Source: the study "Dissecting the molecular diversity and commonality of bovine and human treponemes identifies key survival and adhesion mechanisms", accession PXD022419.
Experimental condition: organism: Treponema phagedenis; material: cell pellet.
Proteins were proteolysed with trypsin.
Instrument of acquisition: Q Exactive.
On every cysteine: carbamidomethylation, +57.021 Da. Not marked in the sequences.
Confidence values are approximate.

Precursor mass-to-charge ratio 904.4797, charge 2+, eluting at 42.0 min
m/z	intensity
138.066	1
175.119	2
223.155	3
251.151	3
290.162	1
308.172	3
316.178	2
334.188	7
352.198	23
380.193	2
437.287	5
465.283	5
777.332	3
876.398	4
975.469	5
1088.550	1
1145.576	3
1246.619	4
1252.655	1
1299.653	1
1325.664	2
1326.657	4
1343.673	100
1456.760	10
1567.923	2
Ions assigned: 175.119 is y_1 | 777.332 is y_6 | 876.398 is y_7 | 975.469 is y_8 | 1088.550 is y_9 | 1145.576 is y_10 | 1246.619 is y_11 | 1343.673 is y_12 | 1456.760 is y_13 | 352.198 is b_3 | 465.283 is b_4 | 1325.664 is y_12-H2O | 1326.657 is y_12-NH3 | 334.188 is b_3-H2O | 437.287 is a_4 | 223.155 is int. HL-CO | 251.151 is int. HL
Proposed peptide: LTHLPTGIVVACQNER
Confidence: 0.99
Modified residues: only the fixed ones
Molecular formula: C77H130N24O24S
Error: +2.1 ppm
Explained intensity: 93%
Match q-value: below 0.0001
Neutral mass: 1806.945 Da
Order not fixed by the main ion series: L1-H3, A11-E15